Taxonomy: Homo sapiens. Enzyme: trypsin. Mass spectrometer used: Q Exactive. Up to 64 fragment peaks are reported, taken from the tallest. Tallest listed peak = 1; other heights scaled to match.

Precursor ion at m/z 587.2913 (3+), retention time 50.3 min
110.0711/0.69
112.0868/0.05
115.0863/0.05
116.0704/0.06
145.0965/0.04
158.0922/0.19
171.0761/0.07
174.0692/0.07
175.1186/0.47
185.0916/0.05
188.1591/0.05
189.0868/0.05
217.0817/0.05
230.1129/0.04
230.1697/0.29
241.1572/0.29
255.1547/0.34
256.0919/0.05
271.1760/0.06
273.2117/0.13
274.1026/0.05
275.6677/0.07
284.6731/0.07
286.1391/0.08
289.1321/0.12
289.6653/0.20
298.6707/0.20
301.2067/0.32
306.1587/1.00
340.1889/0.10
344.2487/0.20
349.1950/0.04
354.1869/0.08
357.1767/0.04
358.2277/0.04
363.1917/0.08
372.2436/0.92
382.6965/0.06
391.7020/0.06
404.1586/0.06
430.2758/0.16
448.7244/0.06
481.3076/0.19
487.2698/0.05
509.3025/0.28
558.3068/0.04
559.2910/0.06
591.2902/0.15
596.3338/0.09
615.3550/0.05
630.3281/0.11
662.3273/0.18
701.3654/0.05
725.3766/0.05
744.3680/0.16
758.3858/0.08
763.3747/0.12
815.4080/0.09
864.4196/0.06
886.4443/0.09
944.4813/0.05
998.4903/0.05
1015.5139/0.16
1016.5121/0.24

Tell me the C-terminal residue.
R, arginine.

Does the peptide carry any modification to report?
Yes; a TMT 6/10/11-plex tag on the N-terminus.

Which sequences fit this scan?
(tmt)-AAHSEGNTTAGLDMR - firm, 99%

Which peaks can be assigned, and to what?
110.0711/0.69 H immonium
112.0868/0.05 R-NH3 immonium
115.0863/0.05 ?
116.0704/0.06 ?
145.0965/0.04 ?
158.0922/0.19 y1-NH3
171.0761/0.07 ?
174.0692/0.07 ?
175.1186/0.47 y1
185.0916/0.05 ?
188.1591/0.05 ?
189.0868/0.05 int SE-CO
217.0817/0.05 int SE
230.1129/0.04 int TAG
230.1697/0.29 whole tag
241.1572/0.29 ?
255.1547/0.34 b3++
256.0919/0.05 int SEG-H2O
271.1760/0.06 ?
273.2117/0.13 a1
274.1026/0.05 int SEG
275.6677/0.07 ?
284.6731/0.07 ?
286.1391/0.08 int GLD
289.1321/0.12 y2-NH3
289.6653/0.20 b4-H2O++
298.6707/0.20 b4++
301.2067/0.32 b1
306.1587/1.00 y2
340.1889/0.10 ?
344.2487/0.20 a2
349.1950/0.04 ?
354.1869/0.08 b5-H2O++
357.1767/0.04 int AGLD
358.2277/0.04 ?
363.1917/0.08 b5++
372.2436/0.92 b2
382.6965/0.06 b6-H2O++
391.7020/0.06 b6++
404.1586/0.06 y3-NH3
430.2758/0.16 ?
448.7244/0.06 b7++
481.3076/0.19 a3
487.2698/0.05 ?
509.3025/0.28 b3
558.3068/0.04 ?
559.2910/0.06 ?
591.2902/0.15 y5
596.3338/0.09 b4
615.3550/0.05 ?
630.3281/0.11 ?
662.3273/0.18 y6
701.3654/0.05 ?
725.3766/0.05 b5
744.3680/0.16 ?
758.3858/0.08 ?
763.3747/0.12 y7
815.4080/0.09 ?
864.4196/0.06 y8
886.4443/0.09 ?
944.4813/0.05 ?
998.4903/0.05 ?
1015.5139/0.16 ?
1016.5121/0.24 ?

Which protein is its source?
T-complex protein 1 subunit beta (CCT2, P78371), residues 467 to 481.